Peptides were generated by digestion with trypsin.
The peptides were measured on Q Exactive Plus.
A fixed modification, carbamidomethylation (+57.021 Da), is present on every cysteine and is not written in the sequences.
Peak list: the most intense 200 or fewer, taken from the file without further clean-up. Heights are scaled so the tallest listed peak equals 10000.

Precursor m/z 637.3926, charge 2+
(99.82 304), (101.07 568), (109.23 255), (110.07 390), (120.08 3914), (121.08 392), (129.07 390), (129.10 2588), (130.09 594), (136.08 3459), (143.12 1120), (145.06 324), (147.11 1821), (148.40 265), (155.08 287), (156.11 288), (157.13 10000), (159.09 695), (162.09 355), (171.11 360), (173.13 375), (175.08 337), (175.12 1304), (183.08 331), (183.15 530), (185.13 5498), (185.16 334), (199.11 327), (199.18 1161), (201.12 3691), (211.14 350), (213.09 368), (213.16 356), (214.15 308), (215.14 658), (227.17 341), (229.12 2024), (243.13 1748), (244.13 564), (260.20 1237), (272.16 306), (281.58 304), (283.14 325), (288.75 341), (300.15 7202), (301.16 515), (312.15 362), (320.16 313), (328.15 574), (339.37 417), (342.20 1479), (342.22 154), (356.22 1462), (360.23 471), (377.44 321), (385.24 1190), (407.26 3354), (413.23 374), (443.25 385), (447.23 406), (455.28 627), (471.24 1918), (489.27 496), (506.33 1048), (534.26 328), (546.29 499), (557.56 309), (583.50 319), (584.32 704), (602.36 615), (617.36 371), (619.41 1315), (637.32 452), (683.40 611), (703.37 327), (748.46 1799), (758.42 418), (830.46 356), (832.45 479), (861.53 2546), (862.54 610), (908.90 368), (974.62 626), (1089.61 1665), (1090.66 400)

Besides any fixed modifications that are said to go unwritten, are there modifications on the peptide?
No modifications to list.

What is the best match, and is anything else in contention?
ALDIIEIVFLK
Probability: 99%

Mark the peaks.
157.13 (a2), 300.15 (b3), 185.13 (b2), 120.08 (F immonium), 201.12 (int LD-CO), 407.26 (y3), 129.10 (y1-H2O), 861.53 (y7), 229.12 (int LD), 471.24 (int DIIE), 147.11 (y1), 748.46 (y6), 243.13 (int IE), 342.20 (int LDI), 356.22 (int IIE), 619.41 (y5), 260.20 (y2), 385.24 (a4), 506.33 (y4), 215.14 (int IE-CO), 455.28 (int LDII), 974.62 (y8), 862.54 (y7 iso1), 130.09 (y1-NH3), 301.16 (b3 iso1), 360.23 (int IVF), 121.08 (F immonium iso1), 413.23 (b4), 213.16 (int IV), 185.16 (int IV-CO), 272.16 (a3)

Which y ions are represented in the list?
y1, y2, y3, y4, y5, y6, y7 and y8.

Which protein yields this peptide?
Uncharacterized protein (PTTT1_LOCUS41284, A0A8J9X5J3), residues 205 to 215.

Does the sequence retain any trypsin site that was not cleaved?
No missed cleavages.